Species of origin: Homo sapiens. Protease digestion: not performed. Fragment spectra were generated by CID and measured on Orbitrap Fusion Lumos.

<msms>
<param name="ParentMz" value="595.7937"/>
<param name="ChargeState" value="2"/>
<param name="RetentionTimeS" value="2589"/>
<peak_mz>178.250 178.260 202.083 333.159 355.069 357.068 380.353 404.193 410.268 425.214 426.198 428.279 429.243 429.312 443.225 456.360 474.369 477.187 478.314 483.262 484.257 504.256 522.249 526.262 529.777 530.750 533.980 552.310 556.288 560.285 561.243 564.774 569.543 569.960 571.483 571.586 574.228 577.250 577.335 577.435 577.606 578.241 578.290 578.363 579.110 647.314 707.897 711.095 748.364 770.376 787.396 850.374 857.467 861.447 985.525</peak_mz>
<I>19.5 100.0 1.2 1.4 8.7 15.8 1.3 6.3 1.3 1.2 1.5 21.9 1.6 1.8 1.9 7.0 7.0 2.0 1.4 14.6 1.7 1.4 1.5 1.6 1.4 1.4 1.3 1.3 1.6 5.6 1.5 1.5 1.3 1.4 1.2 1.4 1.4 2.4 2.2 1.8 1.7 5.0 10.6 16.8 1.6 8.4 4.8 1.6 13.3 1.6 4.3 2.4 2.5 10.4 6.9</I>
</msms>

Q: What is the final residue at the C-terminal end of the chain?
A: F, that is, phenylalanine.

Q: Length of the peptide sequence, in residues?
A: The peptide has 12 residues.

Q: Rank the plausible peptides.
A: {"NSGALTSGVHTF": "confident"}

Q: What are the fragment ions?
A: 202.08 b2 | 404.19 y3 | 425.21 b5-18 | 426.20 b5-17 | 443.23 b5 | 526.26 b6-18 | 560.29 y5 | 647.31 y6 | 748.36 y7 | 770.38 b9-17 | 787.40 b9 | 861.45 y8

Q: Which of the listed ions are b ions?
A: b2, b5 and b9.

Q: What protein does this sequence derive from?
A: Immunoglobulin gamma-1 heavy chain (P0DOX5), residues 161 to 172; it is shared, with other genes numbering 4.

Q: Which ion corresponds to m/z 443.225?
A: At m/z 443.225: b5, corresponding to the first 5 residues (NSGAL), charge 1+.

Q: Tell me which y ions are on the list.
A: y3, y5, y6, y7 and y8.